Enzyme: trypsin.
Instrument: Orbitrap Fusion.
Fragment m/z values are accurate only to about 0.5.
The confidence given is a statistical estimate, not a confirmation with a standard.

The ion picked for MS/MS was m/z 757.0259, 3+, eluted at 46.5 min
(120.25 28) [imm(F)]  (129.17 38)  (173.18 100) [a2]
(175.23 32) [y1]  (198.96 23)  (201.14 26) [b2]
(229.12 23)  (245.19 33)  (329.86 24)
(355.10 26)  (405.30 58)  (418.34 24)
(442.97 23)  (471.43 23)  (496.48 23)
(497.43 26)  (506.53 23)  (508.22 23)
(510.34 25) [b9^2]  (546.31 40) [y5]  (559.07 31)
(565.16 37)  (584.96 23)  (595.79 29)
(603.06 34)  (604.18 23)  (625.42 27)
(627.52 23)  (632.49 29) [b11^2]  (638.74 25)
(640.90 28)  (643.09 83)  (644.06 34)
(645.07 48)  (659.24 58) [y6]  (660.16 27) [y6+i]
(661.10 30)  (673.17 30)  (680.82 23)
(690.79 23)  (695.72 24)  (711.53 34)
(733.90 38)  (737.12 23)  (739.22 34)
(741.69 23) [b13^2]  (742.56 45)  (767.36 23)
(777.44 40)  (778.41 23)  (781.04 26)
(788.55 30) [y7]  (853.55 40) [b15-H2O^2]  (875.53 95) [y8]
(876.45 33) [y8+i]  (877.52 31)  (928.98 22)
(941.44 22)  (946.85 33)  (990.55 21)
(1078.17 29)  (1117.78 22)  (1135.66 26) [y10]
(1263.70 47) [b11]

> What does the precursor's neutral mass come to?
2268.056 Da, the result of (m/z minus 1.00728) times 3.

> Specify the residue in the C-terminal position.
R (arginine).

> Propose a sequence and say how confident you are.
SLEDADKLFDEMSELNAVSR
Est. probability: 99%

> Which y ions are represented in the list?
y1, y5, y6, y7, y8 and y10.

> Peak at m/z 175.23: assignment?
The peak at m/z 175.23 is assigned to y1, which represents the last residue (R), charge 1+.

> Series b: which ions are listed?
b2, b9, b11 and b13.